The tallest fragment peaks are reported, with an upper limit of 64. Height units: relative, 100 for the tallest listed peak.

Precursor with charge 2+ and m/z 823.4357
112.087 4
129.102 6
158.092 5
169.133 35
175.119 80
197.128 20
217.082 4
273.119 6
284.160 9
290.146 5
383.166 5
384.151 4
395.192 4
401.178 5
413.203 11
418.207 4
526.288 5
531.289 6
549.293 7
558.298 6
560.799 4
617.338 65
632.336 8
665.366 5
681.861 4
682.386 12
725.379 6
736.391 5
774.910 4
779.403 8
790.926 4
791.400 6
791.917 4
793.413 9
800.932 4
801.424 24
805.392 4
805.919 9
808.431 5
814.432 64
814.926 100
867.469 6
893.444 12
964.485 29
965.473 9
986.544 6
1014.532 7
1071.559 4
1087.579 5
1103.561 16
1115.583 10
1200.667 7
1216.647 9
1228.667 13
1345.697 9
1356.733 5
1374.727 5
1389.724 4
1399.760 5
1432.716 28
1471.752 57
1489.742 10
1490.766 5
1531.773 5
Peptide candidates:
1) PVSELRANFTLQDR (high)
Modified residues: none
Chemical formula: C71H116N22O23
Precursor mass error: -0.9 ppm
Intensity explained: 84%
Bond coverage: 13 of 13
Stretches of unproven order: none
Fragment annotation: 112.087 [imm R-NH3], 158.092 [y1-NH3], 169.133 [a2], 175.119 [y1], 197.128 [b2], 217.082 [int(SE)], 273.119 [y2-NH3], 284.160 [b3], 290.146 [y2], 395.192 [b4-H2O], 401.178 [y3-NH3], 413.203 [b4], 418.207 [y3], 526.288 [b5], 531.289 [y4], 549.293 [b10-H2O(2+)], 558.298 [b10(2+)], 560.799 [y9(2+)], 617.338 [y10(2+)], 632.336 [y5], 665.366 [b6-NH3], 681.861 [y11(2+)], 682.386 [b6], 725.379 [y12(2+)], 774.910 [y13(2+)], 779.403 [y6], 814.432 [precursor-H2O(2+)], 814.926 [precursor-NH3(2+)], 867.469 [b8], 893.444 [y7], 964.485 [y8], 986.544 [a9], 1014.532 [b9], 1103.561 [y9-NH3], 1115.583 [b10], 1200.667 [a11], 1216.647 [y10-NH3], 1228.667 [b11], 1345.697 [y11-NH3], 1356.733 [b12], 1432.716 [y12-NH3], 1471.752 [b13], 1531.773 [y13-NH3]

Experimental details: MS2 fragmentation method: HCD. Source: synthetic peptides.